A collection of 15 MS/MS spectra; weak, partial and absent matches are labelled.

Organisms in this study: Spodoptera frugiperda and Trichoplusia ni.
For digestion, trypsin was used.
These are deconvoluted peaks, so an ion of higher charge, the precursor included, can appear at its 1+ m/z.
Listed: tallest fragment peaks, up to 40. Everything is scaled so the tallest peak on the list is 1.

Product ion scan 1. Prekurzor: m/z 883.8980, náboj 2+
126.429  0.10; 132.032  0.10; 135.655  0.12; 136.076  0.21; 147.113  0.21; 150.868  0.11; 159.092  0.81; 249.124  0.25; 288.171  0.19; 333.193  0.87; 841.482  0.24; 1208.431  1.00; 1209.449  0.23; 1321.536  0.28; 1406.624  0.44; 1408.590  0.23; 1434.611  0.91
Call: unassigned

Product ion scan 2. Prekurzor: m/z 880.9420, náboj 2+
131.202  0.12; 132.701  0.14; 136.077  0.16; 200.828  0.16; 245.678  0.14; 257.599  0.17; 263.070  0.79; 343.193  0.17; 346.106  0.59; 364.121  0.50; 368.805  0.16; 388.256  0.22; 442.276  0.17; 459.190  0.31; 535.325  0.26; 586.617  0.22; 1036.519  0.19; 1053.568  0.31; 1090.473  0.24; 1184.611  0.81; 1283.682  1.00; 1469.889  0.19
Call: M[+15.9949]DTIVMANLGYFQLK selected as M+1
Conf.: 99%
Mods: oxidation on M1 | Monoisotopic mass: 1758.8685 Da | Matched intensity: 70% | Order not shown by the fragments: M1-D2, A7-Y11, Q13-K15
Ion assignments: y3 = 388.256, y4 = 535.325, y9 = 1053.568, y10 = 1184.611, y11 = 1283.682, b2 = 263.070, b3 = 364.121, b3-H2O = 346.106, b4-H2O = 459.190, immonium Y = 136.077

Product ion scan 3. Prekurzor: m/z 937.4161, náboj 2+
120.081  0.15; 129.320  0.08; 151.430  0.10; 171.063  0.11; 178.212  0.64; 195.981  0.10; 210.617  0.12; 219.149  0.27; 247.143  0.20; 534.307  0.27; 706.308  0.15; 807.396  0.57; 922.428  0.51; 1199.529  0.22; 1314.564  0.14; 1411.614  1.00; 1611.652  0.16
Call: VFTDPDNYDGSEPVYR
Conf.: 90%
Mods: none | Monoisotopic mass: 1872.8166 Da | Matched intensity: 73% | Order not shown by the fragments: V1-F2, T3-D4, N7-Y8, G10-E12, P13-R16
Ion assignments: y4 = 534.307, y7 = 807.396, y8 = 922.428, y10 = 1199.529, y11 = 1314.564, y12 = 1411.614, y12²⁺ = 706.308, b2 = 247.143, a2 = 219.149, immonium F = 120.081

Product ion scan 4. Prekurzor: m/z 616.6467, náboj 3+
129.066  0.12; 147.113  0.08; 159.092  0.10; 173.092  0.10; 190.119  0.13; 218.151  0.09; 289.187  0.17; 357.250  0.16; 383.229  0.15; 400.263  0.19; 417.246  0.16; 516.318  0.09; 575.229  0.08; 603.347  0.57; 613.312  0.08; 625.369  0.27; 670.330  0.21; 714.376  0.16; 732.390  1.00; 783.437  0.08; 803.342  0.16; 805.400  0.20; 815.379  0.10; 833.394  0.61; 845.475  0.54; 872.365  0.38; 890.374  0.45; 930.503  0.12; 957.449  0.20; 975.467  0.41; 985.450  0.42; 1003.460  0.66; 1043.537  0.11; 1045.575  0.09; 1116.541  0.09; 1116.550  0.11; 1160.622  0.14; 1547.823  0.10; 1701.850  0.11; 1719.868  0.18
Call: GAGN[+0.9840]HHIDSLLESVQAAK
Conf.: 95%
Mods: deamidation on N4 | Monoisotopic mass: 1846.9173 Da | Matched intensity: 66% | Order not shown by the fragments: G1-A2, G3-N4
Ion assignments: y1 = 147.113, y2 = 218.151, y3 = 289.187, y4 = 417.246, y5 = 516.318, y6 = 603.347, y7 = 732.390, y8 = 845.475, y11 = 1160.622, y14 = 1547.823, y16 = 1719.868, b2 = 129.066, b6 = 575.229, b8 = 803.342, b9 = 890.374, b10 = 1003.460, b11 = 1116.541, y7-H2O = 714.376, b9-H2O = 872.365, b10-H2O = 985.450, a10 = 975.467

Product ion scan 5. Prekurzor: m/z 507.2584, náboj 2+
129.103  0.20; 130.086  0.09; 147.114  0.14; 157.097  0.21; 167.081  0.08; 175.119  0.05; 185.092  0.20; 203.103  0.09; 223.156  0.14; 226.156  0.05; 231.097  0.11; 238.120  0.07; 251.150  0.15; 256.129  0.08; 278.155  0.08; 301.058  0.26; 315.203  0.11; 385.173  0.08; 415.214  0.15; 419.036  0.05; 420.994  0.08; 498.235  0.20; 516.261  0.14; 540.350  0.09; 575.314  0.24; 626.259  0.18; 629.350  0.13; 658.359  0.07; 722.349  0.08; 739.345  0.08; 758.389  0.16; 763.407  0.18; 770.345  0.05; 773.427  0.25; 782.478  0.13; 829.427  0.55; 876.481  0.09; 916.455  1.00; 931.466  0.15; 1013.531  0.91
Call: PSAEITHMK
Conf.: 99%
Mods: none | Monoisotopic mass: 1012.5012 Da | Matched intensity: 47% | Order not shown by the fragments: none
Ion assignments: y1 = 147.114, y2 = 278.155, y3 = 415.214, y4 = 516.261, y5 = 629.350, y6 = 758.389, y7 = 829.427, y8 = 916.455, b2 = 185.092, b3 = 256.129, b4 = 385.173, y1-H2O = 129.103, y1-NH3 = 130.086, b2-H2O = 167.081, b3-H2O = 238.120, a2 = 157.097

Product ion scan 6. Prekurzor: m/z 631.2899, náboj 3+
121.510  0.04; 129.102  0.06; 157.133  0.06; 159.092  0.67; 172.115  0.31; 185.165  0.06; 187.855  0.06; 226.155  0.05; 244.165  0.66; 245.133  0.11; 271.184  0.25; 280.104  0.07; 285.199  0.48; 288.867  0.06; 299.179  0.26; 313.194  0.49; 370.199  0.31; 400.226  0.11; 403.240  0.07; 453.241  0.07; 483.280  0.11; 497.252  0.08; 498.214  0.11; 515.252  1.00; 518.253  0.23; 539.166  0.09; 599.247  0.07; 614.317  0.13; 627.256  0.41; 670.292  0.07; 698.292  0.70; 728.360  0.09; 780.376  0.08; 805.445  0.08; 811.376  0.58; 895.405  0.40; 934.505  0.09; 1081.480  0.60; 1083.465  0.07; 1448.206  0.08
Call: none found

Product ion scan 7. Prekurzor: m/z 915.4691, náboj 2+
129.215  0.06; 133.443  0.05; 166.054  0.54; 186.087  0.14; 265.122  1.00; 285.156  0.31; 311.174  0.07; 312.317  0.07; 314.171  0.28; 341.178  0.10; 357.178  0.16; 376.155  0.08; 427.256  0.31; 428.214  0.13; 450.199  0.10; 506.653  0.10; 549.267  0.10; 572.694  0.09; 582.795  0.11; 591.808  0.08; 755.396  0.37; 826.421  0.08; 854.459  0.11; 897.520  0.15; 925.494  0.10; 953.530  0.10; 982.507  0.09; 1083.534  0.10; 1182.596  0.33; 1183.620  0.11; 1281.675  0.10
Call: EAGVAPDKVDTVVVGQVM[+15.9949]
Conf.: 90%
Mods: oxidation on M18 | Monoisotopic mass: 1828.9241 Da | Matched intensity: 60% | Order not shown by the fragments: E1-V4, P6-T11, G15-Q16
Ion assignments: y1 = 166.054, y2 = 265.122, y4 = 450.199, y5 = 549.267, b4 = 357.178, b5 = 428.214, b11 = 1083.534, b12 = 1182.596, b12²⁺ = 591.808, b13 = 1281.675, y3-NH3 = 376.155, b12-H2O²⁺ = 582.795, int GQ = 186.087, int VGQ = 285.156

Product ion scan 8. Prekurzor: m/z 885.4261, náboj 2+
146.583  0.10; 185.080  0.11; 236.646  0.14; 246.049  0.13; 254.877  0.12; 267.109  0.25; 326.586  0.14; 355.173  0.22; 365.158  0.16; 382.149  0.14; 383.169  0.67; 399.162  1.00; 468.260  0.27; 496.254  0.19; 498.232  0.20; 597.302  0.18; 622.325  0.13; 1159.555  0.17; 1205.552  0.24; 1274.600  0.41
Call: TGSHITGGDLYGLVHEN
Conf.: 90%
Mods: none | Monoisotopic mass: 1768.8380 Da | Matched intensity: 75% | Order not shown by the fragments: T1-H4, G7-G12, H15-N17
Ion assignments: y3 = 399.162, y4 = 498.232, y12 = 1274.600, b4 = 383.169, b5 = 496.254, b6 = 597.302, b12 = 1159.555, b4-H2O = 365.158, a4 = 355.173, a5 = 468.260, int HE = 267.109

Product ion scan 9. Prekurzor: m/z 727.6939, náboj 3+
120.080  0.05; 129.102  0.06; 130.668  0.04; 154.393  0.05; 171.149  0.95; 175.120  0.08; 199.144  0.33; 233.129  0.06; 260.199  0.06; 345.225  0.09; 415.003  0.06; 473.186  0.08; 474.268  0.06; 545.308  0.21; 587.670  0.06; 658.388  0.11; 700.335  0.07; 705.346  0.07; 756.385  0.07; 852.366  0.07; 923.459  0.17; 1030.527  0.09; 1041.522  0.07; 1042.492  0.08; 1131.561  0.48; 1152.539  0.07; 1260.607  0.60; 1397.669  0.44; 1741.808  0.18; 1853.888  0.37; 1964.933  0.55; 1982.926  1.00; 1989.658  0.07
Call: VVELDDLHETNEELAEAVR
Conf.: 99%
Mods: none | Monoisotopic mass: 2180.0597 Da | Matched intensity: 80% | Order not shown by the fragments: L4-L7, N11-E13, A17-V18
Ion assignments: y1 = 175.120, y3 = 345.225, y4 = 474.268, y5 = 545.308, y6 = 658.388, y9 = 1030.527, y10 = 1131.561, y11 = 1260.607, y12 = 1397.669, y16 = 1853.888, y17 = 1982.926, b2 = 199.144, y17-H2O = 1964.933, a2 = 171.149, int ELDD = 473.186

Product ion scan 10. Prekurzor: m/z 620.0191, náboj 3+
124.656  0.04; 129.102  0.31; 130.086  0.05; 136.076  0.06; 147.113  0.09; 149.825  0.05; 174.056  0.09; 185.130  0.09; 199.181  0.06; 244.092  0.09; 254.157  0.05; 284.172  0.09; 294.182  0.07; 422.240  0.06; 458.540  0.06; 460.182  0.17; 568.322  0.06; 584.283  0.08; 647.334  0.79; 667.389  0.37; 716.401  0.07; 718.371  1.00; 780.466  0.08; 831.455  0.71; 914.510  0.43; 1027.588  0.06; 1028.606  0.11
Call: LAKW[+15.9949]TVQALLAGSDQIK
Conf.: 35%
Ion assignments: y1 = 147.113, y6 = 647.334, y7 = 718.371, y8 = 831.455, b2 = 185.130, b7²⁺ = 422.240, b8 = 914.510, b9 = 1027.588, y1-H2O = 129.102, y1-NH3 = 130.086, int DQ = 244.092

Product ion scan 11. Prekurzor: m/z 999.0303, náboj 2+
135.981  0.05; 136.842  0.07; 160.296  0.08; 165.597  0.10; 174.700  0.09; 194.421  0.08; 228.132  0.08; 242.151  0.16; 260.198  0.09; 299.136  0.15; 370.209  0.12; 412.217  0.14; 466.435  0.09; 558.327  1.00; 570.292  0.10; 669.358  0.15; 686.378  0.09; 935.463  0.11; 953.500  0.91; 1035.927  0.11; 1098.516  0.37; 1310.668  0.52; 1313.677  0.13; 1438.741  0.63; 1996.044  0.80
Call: IQQALEHDYLVQPSNIK selected as M+1
Conf.: 99%
Mods: none | Monoisotopic mass: 1995.0425 Da | Matched intensity: 72% | Order not shown by the fragments: I1-Q2, A4-E6, H7-D8, L10-V11, P13-N15, I16-K17
Ion assignments: y2 = 260.198, y5 = 558.327, y6 = 686.378, y11 = 1313.677, b2 = 242.151, b3 = 370.209, b8 = 935.463, b9 = 1098.516, b11 = 1310.668, b12 = 1438.741, y6-NH3 = 669.358, precursor = 1996.044, int PSN = 299.136, int VQPS = 412.217

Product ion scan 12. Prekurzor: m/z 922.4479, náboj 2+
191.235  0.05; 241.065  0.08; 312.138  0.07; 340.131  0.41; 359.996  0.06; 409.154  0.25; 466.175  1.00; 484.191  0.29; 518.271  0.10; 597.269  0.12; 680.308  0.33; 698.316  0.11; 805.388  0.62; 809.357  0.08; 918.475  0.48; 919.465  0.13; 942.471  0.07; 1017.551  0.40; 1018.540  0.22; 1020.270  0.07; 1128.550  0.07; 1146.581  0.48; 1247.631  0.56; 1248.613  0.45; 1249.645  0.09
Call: C[+39.9949]PVSGLTEVISAESHFK
Conf.: 75%
Ion assignments: y4 = 518.271, y7 = 805.388, y8 = 918.475, y9 = 1017.551, y10 = 1146.581, y11 = 1247.631, b2 = 241.065, b3 = 340.131, b5 = 484.191, b6 = 597.269, b7 = 698.316, y10-H2O = 1128.550, b4-H2O = 409.154, b5-H2O = 466.175, b7-H2O = 680.308, b8-H2O = 809.357, a3 = 312.138

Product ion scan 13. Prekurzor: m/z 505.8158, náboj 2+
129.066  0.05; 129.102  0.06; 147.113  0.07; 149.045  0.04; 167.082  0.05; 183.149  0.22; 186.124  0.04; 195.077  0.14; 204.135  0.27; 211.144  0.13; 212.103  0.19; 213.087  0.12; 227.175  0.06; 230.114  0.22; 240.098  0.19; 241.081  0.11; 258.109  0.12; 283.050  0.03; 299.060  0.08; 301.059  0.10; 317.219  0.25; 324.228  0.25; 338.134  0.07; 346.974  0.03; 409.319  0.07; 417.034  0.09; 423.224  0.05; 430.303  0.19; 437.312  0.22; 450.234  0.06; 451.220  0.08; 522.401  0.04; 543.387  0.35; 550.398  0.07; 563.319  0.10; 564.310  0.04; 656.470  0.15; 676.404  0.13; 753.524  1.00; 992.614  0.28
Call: QEPILLLGK
Conf.: 99%
Mods: none | Monoisotopic mass: 1009.6172 Da | Matched intensity: 76% | Order not shown by the fragments: Q1-E2
Ion assignments: y1 = 147.113, y2 = 204.135, y3 = 317.219, y4 = 430.303, y5 = 543.387, y6 = 656.470, y7 = 753.524, b2 = 258.109, y1-H2O = 129.102, y2-H2O = 186.124, b2-H2O = 240.098, b2-NH3 = 241.081, b3-NH3 = 338.134, b4-H2O = 450.234, b4-NH3 = 451.220, b5-H2O = 563.319, b6-H2O = 676.404, a2 = 230.114, int PI-CO = 183.149, int PI = 211.144, int IL = 227.175, int PIL = 324.228, int PILL = 437.312, int PILLL = 550.398

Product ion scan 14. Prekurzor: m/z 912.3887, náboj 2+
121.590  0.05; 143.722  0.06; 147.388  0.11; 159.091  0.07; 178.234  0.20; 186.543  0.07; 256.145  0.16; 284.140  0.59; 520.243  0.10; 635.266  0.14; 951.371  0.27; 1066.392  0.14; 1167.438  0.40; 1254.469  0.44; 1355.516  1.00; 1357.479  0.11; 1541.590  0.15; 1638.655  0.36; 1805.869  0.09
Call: LAPWTSTDSNDDEESR selected as M+1
Conf.: 99%
Mods: none | Monoisotopic mass: 1821.7653 Da | Matched intensity: 85% | Order not shown by the fragments: L1-A2, S9-D11, E13-R16
Ion assignments: y4 = 520.243, y5 = 635.266, y8 = 951.371, y9 = 1066.392, y10 = 1167.438, y11 = 1254.469, y12 = 1355.516, y13 = 1541.590, y14 = 1638.655, int PW-CO = 256.145, int PW = 284.140, immonium W = 159.091

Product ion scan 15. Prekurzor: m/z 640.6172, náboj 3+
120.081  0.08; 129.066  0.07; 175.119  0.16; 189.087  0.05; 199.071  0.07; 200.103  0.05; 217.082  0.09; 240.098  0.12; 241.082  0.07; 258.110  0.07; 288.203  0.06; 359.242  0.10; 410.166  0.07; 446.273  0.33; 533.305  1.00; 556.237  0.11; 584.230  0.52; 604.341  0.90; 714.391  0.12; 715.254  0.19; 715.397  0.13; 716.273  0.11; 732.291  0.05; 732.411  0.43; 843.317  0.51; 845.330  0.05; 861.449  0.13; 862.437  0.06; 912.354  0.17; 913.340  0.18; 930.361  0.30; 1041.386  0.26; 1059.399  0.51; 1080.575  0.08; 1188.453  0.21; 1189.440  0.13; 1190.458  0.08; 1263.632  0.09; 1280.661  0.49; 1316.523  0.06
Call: C[+39.9949]GFVHMQSEEQASSAIR
Conf.: 70%
Ion assignments: y1 = 175.119, y2 = 288.203, y3 = 359.242, y4 = 446.273, y5 = 533.305, y6 = 604.341, y7 = 732.411, y8 = 861.449, b5 = 584.230, b7 = 843.317, b8 = 930.361, b9 = 1059.399, b10 = 1188.453, b11 = 1316.523, y7-H2O = 714.391, b8-H2O = 912.354, b8-NH3 = 913.340, b9-H2O = 1041.386, a5 = 556.237, int SE-CO = 189.087, int SE-H2O = 199.071, int QA = 200.103, int SE = 217.082, int EQ-H2O = 240.098, int EQ = 258.110, immonium F = 120.081